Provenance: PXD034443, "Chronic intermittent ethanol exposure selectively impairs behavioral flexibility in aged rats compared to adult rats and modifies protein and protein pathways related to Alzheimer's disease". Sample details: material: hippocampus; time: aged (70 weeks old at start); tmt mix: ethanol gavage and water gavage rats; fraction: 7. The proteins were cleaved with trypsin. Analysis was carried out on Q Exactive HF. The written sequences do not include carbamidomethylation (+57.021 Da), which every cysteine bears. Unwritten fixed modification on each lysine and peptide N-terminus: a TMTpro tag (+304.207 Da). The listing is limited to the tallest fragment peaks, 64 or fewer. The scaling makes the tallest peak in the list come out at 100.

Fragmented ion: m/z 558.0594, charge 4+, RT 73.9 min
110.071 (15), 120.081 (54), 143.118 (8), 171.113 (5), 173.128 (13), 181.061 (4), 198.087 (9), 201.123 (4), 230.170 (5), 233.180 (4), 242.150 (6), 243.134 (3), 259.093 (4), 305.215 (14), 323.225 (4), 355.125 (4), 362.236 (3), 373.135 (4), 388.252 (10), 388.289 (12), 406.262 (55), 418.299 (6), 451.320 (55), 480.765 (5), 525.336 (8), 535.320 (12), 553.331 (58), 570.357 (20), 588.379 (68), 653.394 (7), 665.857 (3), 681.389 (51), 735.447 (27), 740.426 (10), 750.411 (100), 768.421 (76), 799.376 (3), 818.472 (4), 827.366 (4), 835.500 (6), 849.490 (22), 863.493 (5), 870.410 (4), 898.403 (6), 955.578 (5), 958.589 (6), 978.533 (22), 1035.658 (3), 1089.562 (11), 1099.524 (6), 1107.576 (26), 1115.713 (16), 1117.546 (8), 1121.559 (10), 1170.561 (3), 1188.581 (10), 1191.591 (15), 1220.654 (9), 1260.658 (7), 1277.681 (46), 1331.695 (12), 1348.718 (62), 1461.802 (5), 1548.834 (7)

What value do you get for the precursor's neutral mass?
2228.208 Da. Working: subtract the proton mass 1.00728 from the m/z, then multiply by 4.

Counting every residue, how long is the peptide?
Residues: 14.

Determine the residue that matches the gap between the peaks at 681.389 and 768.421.
The separation is 87.032, consistent with serine (S) at residue mass 87.032.

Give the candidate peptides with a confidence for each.
TFQSIAGLEENFHK [0.99]

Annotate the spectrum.
  110.071 imm(H)
  120.081 imm(F)
  143.118 internal GL-CO
  171.113 internal GL
  173.128 internal SI-CO
  201.123 internal SI
  242.150 internal IAG
  243.134 internal LE
  259.093 internal EE
  305.215 cleaved tag
  355.125 internal EEN-H2O
  373.135 internal EEN
  406.262 b1
  451.320 y1
  480.765 y5-H2O(2+)
  525.336 a2
  535.320 b2-H2O
  553.331 b2
  588.379 y2
  653.394 a3
  665.857 y9-H2O(2+)
  681.389 b3
  735.447 y3
  740.426 a4
  750.411 b4-H2O
  768.421 b4
  849.490 y4
  863.493 b5-H2O
  978.533 y5
  1089.562 y6-H2O
  1107.576 y6
  1220.654 y7
  1260.658 y8-NH3
  1277.681 y8
  1331.695 y9-NH3
  1348.718 y9
  1461.802 y10
  1548.834 y11

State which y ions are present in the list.
y1, y2, y3, y4, y5, y6, y7, y8, y9, y10 and y11.

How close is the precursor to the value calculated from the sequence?
Using the theoretical m/z of 558.0594, one obtains an error of -0.1 ppm.

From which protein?
Myc box-dependent-interacting protein 1 (Bin1, O08839), residues 241 to 254.